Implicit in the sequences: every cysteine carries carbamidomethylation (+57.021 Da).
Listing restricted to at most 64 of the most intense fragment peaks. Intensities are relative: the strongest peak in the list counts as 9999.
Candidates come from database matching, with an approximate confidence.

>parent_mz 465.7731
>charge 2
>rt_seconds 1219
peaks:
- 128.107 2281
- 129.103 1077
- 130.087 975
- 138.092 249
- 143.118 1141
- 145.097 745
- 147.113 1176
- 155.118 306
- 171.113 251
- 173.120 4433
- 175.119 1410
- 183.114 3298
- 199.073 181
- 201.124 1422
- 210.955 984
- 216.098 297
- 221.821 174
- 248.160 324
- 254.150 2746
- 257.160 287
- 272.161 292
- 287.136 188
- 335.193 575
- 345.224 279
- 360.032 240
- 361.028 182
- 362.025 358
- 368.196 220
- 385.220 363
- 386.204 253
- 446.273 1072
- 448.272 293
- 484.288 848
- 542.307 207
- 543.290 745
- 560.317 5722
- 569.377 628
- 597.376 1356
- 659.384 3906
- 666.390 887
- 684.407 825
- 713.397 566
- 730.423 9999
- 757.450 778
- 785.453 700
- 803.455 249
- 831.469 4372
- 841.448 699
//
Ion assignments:
175.119  y1
345.224  y3
446.273  y4
560.317  y5
659.384  y6
730.423  y7
831.469  y8
201.124  b2
272.161  b3
257.160  y2-NH3
542.307  y5-H2O
543.290  y5-NH3
713.397  y7-NH3
183.114  b2-H2O
254.150  b3-H2O
143.118  AV-CO internal
171.113  AV internal
216.098  NT internal
287.136  NTA internal
386.204  TAVN internal
Sequence: VTAVNTAVR (99%)
Chemical formula: C39H71N13O13
Precursor error: +2.4 ppm
Matched intensity: 63%
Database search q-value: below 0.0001
Source protein: Large ribosomal subunit protein uL23 (rplW, Q57CR0)
Position in protein: 53-61
Observed mass: 929.532 Da
Order taken from the database: A7-V8

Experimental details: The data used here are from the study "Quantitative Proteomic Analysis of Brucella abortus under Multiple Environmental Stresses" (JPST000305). The sample under study is from Brucella abortus. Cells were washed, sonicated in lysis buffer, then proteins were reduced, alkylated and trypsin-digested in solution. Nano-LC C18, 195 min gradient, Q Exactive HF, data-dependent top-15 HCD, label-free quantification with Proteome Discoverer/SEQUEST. Digest: trypsin.